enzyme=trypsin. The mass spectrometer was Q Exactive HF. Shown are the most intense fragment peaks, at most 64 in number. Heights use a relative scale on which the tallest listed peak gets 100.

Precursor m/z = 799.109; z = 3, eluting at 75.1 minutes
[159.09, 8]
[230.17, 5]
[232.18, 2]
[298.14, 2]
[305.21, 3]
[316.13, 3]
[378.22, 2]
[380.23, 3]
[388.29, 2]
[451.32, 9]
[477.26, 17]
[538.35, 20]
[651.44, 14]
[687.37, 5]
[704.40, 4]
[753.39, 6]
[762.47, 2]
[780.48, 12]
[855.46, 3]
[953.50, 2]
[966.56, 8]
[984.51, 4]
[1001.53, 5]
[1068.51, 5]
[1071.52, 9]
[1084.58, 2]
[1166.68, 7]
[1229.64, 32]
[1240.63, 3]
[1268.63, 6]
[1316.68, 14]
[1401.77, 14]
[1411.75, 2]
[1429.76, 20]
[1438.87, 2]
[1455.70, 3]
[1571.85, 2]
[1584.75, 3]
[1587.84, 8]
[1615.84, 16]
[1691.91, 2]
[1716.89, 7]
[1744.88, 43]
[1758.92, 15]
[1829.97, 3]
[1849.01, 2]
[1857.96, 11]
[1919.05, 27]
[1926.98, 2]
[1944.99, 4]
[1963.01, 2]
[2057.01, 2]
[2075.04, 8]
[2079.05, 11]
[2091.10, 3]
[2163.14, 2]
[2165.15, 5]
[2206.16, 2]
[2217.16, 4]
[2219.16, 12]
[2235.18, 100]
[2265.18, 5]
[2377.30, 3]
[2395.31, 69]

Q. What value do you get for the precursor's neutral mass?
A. The expression (m/z − 1.00728) × 3 evaluates to 2394.305 Da.

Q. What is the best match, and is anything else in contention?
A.
1. [TMTpro]-GDARPAEIDSLWEISK[TMTpro] (99%)

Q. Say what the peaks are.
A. imm. W at 159.09, int PAE at 298.14, whole tag at 305.21, int WE at 316.13, y1 at 451.32, b2 at 477.26, y2 at 538.35, y3 at 651.44, b4-NH3 at 687.37, b4 at 704.40, y4-H2O at 762.47, y4 at 780.48, b6-NH3 at 855.46, y5 at 966.56, b7-NH3 at 984.51, b7 at 1001.53, y7 at 1166.68, b9 at 1229.64, b10 at 1316.68, a11 at 1401.77, b11-H2O at 1411.75, b11 at 1429.76, a12 at 1587.84, b12 at 1615.84, y12 at 1691.91, a13 at 1716.89, b13 at 1744.88, a14 at 1829.97, b14 at 1857.96, y14 at 1919.05, b15-H2O at 1926.98, b15 at 1944.99, parent at 2395.31

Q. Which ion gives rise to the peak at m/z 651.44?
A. The ion y3 accounts for m/z 651.44: the last 3 residues (ISK), charge 1+.